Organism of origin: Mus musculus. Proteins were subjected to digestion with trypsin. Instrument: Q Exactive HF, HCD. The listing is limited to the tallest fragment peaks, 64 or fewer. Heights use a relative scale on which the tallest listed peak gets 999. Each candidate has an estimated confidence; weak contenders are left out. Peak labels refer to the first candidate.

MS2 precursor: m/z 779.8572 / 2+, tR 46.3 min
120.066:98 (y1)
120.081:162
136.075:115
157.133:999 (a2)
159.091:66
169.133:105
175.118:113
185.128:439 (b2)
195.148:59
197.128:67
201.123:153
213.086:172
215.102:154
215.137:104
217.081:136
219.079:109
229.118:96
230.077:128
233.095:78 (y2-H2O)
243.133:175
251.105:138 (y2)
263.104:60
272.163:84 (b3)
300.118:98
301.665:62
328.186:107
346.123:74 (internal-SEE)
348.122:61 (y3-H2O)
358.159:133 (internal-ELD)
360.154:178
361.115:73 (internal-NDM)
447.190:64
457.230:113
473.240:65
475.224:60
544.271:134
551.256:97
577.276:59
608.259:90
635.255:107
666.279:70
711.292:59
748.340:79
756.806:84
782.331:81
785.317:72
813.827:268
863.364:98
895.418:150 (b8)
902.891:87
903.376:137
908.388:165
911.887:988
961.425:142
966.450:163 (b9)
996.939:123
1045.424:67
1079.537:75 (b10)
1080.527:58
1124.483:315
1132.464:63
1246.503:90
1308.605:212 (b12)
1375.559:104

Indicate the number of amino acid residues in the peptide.
Its length is 14 residues.

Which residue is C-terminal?
T = threonine.

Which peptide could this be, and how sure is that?
AISEELDHALNDMT (confidence 98%)

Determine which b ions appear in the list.
b2, b3, b8, b9, b10 and b12.